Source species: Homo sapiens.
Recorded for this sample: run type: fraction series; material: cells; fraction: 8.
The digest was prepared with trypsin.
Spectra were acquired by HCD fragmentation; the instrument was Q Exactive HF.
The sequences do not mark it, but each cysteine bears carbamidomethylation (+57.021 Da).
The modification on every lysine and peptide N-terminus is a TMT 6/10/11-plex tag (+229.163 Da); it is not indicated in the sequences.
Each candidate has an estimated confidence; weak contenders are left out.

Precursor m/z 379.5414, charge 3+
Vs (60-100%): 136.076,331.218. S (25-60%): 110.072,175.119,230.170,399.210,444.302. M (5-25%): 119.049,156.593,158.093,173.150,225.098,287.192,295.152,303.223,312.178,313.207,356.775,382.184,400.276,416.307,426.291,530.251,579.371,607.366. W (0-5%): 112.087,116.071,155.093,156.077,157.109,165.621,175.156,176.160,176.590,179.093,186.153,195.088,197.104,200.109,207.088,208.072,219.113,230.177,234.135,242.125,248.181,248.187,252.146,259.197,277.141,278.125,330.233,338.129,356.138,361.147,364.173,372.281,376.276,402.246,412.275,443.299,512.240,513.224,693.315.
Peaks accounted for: 175.119 y1+ | 312.178 y2+ | 156.593 y2++ | 399.210 y3+ | 200.109 y3++ | 530.251 y4+ | 693.315 y5+ | 331.218 b1+ | 444.302 b2+ | 607.366 b3+ | 157.109 y1-H2O+ | 158.093 y1-NH3+ | 295.152 y2-NH3+ | 382.184 y3-NH3+ | 512.240 y4-H2O+ | 513.224 y4-NH3+ | 426.291 b2-H2O+ | 303.223 a1+ | 416.307 a2+ | 579.371 a3+ | 197.104 internal SH-CO | 207.088 internal SH-H2O | 225.098 internal SH | 338.129 internal MSH-H2O | 356.138 internal MSH | 110.072 imm H | 112.087 imm R-NH3 | 136.076 imm Y | 230.170 cleaved tag
Shortlist:
1. TLYMSHR (almost certain)
Mods: only the fixed ones | Monoisotopic mass: 1135.6011 Da | Intensity explained: 80% | Protein: Extended synaptotagmin-1 (ESYT1, Q9BSJ8) | Position in protein: 119-125 | Order taken from the database: none